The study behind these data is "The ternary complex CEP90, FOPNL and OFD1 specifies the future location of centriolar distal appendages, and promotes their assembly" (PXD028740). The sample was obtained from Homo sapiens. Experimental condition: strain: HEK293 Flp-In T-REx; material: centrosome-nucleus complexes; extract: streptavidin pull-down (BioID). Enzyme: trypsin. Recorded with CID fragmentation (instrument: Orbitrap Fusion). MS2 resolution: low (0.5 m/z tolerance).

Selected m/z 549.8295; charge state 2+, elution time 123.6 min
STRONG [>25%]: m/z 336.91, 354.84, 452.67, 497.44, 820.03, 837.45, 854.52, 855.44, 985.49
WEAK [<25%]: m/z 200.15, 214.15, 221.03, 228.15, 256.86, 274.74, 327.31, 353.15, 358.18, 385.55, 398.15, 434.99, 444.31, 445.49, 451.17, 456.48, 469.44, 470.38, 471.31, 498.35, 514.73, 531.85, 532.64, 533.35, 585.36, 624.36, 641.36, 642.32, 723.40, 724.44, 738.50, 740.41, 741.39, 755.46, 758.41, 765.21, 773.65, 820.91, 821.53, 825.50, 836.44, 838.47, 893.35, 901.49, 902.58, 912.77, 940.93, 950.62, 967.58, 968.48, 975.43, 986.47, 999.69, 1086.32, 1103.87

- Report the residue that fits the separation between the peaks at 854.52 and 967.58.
  gap=113.06; residue=leucine or isoleucine (L/I); residue mass=113.08

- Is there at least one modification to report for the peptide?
  No.

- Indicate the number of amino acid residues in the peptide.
  11 residues long.

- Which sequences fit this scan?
  VNLGLSGVNIL - 99%

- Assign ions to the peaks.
  b9: 854.52
b9-NH3: 837.45
b7: 641.36
b9-NH3 iso1: 838.47
b10: 967.58
b9-H2O: 836.44
b2: 214.15
b7-NH3: 624.36
b8: 740.41
b8-NH3: 723.40
y6-NH3: 585.36
b3: 327.31
y10: 999.69
y8-NH3: 755.46
b7 iso1: 642.32

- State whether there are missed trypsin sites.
  None were missed.